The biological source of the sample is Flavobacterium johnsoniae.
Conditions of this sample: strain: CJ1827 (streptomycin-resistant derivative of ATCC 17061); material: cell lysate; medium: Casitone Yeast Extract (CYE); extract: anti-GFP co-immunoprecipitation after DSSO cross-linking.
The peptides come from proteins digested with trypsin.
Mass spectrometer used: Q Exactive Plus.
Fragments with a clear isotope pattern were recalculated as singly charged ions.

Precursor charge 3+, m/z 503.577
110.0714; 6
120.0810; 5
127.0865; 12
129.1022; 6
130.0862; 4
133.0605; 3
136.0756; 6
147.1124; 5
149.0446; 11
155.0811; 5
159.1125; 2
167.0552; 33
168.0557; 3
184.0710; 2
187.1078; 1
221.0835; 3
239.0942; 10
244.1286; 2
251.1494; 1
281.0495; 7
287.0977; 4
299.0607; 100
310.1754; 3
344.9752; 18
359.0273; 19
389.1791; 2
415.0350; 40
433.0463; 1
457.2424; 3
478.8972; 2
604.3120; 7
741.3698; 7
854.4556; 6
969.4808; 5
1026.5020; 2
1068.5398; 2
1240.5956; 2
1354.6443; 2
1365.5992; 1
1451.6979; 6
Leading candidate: GPND(cam)VDLHFFYK
P(correct): 80%
Alternative assignments: GPNDVD(cam)LHFFYK, 10%
Same sequence; the site is what is uncertain.
Observed mass: 1507.709 Da
Marked peaks (first sequence):
110.0714; 6 [immonium H]
120.0810; 5 [immonium F]
127.0865; 12 [a2]
129.1022; 6 [y1-H2O]
130.0862; 4 [y1-NH3]
133.0605; 3 [unassigned]
136.0756; 6 [immonium Y]
147.1124; 5 [y1]
149.0446; 11 [unassigned]
155.0811; 5 [b2]
159.1125; 2 [unassigned]
167.0552; 33 [unassigned]
168.0557; 3 [unassigned]
184.0710; 2 [unassigned]
187.1078; 1 [unassigned]
221.0835; 3 [unassigned]
239.0942; 10 [unassigned]
244.1286; 2 [unassigned]
251.1494; 1 [unassigned]
281.0495; 7 [unassigned]
287.0977; 4 [unassigned]
299.0607; 100 [unassigned]
310.1754; 3 [y2]
344.9752; 18 [unassigned]
359.0273; 19 [unassigned]
389.1791; 2 [unassigned]
415.0350; 40 [unassigned]
433.0463; 1 [unassigned]
457.2424; 3 [y3]
478.8972; 2 [unassigned]
604.3120; 7 [y4]
741.3698; 7 [y5]
854.4556; 6 [y6]
969.4808; 5 [y7]
1026.5020; 2 [unassigned]
1068.5398; 2 [y8]
1240.5956; 2 [y9]
1354.6443; 2 [y10]
1365.5992; 1 [unassigned]
1451.6979; 6 [y11]